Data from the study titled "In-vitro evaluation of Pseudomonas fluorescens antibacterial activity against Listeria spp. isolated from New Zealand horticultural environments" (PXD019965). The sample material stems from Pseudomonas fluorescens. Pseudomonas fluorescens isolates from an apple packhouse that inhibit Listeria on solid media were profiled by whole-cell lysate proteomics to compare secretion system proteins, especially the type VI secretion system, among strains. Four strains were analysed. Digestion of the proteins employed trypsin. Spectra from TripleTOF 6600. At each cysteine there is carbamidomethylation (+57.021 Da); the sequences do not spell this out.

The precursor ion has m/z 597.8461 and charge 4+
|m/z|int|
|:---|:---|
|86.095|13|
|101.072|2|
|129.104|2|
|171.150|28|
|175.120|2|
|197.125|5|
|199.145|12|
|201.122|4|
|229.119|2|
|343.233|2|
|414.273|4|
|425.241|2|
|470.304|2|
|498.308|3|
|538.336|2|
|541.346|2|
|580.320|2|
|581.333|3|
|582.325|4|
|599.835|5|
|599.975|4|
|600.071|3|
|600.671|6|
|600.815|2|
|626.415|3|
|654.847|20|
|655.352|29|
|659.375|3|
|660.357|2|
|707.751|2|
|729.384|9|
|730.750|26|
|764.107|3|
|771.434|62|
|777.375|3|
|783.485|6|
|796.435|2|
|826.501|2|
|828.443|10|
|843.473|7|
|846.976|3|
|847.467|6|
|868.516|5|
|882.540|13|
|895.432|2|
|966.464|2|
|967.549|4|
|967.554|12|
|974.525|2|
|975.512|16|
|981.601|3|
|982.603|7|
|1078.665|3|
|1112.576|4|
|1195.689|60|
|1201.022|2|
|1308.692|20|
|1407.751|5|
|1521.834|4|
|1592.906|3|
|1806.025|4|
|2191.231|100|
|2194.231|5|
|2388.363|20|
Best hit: VVAGQKLTAIVPVHFVGEEAPVK
Conf.: almost certain
Formula: C111H182N28O30; Precursor mass error: -1.0 ppm; Matched intensity: 41%; Bonds covered: 14 of 22; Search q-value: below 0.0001; Measured neutral mass: 2387.355 Da
Fragment matches:
ion	m/z
y12++ isotope	655.352
a2	171.150
y21+++	730.750
y12	1308.692
y12++	654.847
precursor	2388.363
y9	975.512
imm L/I	86.095
b2	199.145
y18++	967.554
y8	828.443
y7	729.384
y13	1407.751
b9	868.516
y17	1806.025
y10	1112.576
y4	414.273
y16++	846.976
b10	981.601
y3	343.233
y15++	796.435
internal PVHFV	580.320
imm Q	101.072